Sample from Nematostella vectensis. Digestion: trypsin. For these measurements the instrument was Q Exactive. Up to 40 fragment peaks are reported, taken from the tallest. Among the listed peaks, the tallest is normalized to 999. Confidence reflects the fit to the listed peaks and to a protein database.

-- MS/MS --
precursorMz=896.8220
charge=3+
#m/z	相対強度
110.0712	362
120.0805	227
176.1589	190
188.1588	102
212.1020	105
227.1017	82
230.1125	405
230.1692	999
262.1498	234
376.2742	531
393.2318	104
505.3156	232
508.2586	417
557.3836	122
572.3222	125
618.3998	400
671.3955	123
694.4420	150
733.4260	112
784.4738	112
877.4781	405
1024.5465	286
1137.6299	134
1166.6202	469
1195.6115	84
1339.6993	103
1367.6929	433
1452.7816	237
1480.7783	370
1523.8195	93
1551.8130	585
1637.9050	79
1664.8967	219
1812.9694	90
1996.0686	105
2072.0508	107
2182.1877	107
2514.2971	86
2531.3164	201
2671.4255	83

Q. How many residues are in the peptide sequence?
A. Residue count: 17.

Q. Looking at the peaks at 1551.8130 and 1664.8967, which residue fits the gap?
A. Gap of 113.0837 observed, consistent with residue mass 113.0841 for leucine or isoleucine (L/I).

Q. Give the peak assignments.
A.
- 120.0805: immonium F
- 230.1692: cleaved tag
- 376.2742: y1
- 393.2318: b1
- 505.3156: y2
- 508.2586: b2
- 618.3998: y3
- 733.4260: y4
- 877.4781: y6
- 1024.5465: y7
- 1137.6299: y8
- 1166.6202: b5
- 1339.6993: a7
- 1367.6929: b7
- 1452.7816: a8
- 1480.7783: b8
- 1523.8195: a9
- 1551.8130: b9
- 1664.8967: b10

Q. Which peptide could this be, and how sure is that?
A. [TMT6plex]-YDWK[TMT6plex]DSNLALFGSDLEK[TMT6plex]
Confidence in the match: very high, 99%